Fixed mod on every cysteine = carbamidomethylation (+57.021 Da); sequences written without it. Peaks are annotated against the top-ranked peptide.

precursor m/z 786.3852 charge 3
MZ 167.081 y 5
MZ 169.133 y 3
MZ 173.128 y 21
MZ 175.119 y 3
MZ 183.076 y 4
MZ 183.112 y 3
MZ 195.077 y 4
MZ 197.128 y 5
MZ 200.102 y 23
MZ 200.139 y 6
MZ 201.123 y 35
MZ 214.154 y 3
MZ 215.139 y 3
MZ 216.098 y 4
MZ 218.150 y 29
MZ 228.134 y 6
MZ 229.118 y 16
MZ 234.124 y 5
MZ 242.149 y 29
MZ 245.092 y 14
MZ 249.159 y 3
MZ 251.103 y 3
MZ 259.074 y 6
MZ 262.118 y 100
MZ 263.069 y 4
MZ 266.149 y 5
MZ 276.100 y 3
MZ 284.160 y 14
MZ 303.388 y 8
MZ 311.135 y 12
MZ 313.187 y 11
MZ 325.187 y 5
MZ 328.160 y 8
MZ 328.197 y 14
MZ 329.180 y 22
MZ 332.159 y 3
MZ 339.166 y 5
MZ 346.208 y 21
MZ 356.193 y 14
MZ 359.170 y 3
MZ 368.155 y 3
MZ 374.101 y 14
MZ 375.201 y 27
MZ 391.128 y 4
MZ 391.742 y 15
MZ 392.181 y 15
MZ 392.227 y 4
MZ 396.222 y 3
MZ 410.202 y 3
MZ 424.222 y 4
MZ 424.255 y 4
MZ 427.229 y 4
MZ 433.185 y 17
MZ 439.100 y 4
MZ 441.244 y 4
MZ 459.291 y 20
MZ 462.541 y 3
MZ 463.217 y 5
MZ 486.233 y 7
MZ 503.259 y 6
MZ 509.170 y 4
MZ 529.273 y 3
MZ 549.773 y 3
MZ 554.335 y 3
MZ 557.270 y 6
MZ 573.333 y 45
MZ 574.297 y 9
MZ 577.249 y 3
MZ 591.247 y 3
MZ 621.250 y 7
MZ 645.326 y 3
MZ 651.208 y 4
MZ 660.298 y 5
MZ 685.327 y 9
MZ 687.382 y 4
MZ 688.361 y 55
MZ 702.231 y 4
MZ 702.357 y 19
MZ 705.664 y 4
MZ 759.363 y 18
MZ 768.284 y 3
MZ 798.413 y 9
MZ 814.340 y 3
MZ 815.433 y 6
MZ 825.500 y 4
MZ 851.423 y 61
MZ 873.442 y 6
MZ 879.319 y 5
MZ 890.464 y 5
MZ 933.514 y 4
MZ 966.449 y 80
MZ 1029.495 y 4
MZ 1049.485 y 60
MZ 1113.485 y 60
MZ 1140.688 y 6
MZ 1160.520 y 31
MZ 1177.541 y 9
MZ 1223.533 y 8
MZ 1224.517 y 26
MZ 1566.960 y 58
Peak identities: b2 = 262.118, y8 = 966.449, y7 = 851.423, y9 = 1113.485, y9-CH4SO = 1049.485, y6 = 688.361, y5 = 573.333, y2-NH3 = 201.123, y2 = 218.150, internal-LQ = 242.149, b3 = 375.201, y10-NH3 = 1224.517, internal-QA = 200.102, y3-NH3 = 329.180, y3 = 346.208, y4 = 459.291, b6 = 702.357, b2-NH3 = 245.092, internal-NLQ = 356.193, y3-H2O = 328.197, internal-LQA = 313.187, b5 = 574.297, b7-NH3 = 798.413, b6-NH3 = 685.327, y10-CH4SO = 1177.541, y10-H2O = 1223.533, internal-QAQ = 328.160, b4-NH3 = 486.233, internal-NL = 228.134, b7 = 815.433, b5-NH3 = 557.270, b4 = 503.259, y2-H2O = 200.139, internal-LT-H2O = 197.128, a2 = 234.124, internal-NLQA = 427.229, internal-M[+15.9949]D = 263.069, internal-LQAQ = 441.244, internal-QM[+15.9949]D = 391.128, internal-LQ-CO = 214.154, internal-LT = 215.139, internal-QM[+15.9949] = 276.100
Candidate: FNLQAQLTSLQM[+15.9949]DYDNLQAK - almost certain
Modified residues: oxidation on M12
Formula: C102H161N27O35S
Monoisotopic mass: 2356.1369 Da
Share of listed intensity explained: 68%
Precursor neutral mass: 2356.134 Da

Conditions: The sample under study is from Schistosoma mansoni. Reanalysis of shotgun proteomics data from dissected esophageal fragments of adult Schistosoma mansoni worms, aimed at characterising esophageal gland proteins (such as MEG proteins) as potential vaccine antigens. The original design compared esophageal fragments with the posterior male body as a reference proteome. Recorded for this sample: material: esophageal fragment of adult worm; time: adult, 45 days after mouse infection. Protein cleavage by trypsin. The data come from Q Exactive HF.